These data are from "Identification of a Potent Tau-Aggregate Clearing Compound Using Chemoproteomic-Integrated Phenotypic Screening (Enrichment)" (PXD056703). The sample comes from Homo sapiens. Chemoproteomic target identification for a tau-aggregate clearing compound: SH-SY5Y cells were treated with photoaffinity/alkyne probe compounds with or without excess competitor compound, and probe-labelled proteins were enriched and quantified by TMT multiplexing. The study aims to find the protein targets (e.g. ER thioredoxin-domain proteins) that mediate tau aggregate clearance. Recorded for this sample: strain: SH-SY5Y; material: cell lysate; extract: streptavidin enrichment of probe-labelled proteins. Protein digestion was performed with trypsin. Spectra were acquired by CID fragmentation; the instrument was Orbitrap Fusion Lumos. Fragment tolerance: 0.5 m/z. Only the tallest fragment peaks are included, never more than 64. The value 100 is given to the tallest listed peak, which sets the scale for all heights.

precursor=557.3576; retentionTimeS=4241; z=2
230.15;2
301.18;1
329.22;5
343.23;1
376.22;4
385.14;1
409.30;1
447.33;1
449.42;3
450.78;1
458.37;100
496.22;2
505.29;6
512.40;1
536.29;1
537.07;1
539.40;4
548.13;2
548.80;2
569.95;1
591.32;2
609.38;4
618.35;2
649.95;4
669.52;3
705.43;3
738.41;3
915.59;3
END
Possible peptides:
1. VVPLSLEK[+229.1629]	confident
Modified residues: a TMT 6/10/11-plex tag on K8 | Formula: C49[13C]4H93N10[15N]O14 | Error: -0.1 ppm | Intensity explained: 80% | Cleavages seen: 5 of 7 | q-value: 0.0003 | Source protein: G protein-regulated inducer of neurite outgrowth 1 (GPRIN1, Q7Z2K8) | Species: Homo sapiens | Stretches of unproven order: P3-L4
Explained peaks: y6^2 at 458.37 | y2 at 505.29 | y1 at 376.22 | b6 at 609.38 | y6 at 915.59 | y4 at 705.43 | y6-H2O^2 at 449.42 | b7 at 738.41 | y3 at 618.35 | b6-H2O at 591.32 | b4 at 409.30